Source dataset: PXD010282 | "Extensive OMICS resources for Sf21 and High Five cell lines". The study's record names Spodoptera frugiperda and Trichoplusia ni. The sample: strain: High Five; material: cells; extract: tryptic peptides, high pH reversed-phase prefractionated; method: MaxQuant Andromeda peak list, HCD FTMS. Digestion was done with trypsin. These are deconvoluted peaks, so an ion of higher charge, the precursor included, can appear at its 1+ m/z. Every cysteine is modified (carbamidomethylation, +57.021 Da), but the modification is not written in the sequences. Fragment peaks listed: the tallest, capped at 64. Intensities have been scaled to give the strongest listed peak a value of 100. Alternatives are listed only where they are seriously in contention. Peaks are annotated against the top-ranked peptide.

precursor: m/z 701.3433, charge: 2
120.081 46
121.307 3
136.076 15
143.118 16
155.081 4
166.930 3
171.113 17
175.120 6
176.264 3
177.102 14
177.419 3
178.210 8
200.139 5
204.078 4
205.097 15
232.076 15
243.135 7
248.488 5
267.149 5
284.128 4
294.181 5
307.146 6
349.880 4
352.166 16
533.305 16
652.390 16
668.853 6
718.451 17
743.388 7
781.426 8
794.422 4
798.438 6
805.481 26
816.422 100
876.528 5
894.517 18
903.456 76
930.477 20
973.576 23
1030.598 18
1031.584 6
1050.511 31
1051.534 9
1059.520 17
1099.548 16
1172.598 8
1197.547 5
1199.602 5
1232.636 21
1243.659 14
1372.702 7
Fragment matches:
175.12	y1 +R
533.31	y5
816.42	y8 +PAD
903.46	y9 +S
205.10	b2 +GF
352.17	b3 +F
177.10	a2
143.12	int. GI-CO
171.11	int. GI
120.08	imm. F
Candidate: GFFFSPADTGISR
Match confidence: 99%
Chemical formula: C65H92N16O19; Error: -0.3 ppm; From protein: Rac GTPase-activating protein 1-like (LOC113498709, A0A7E5W1X3); Observed mass: 1400.672 Da; Order not fixed by the main ion series: G1-F2, P6-D8, T9-S12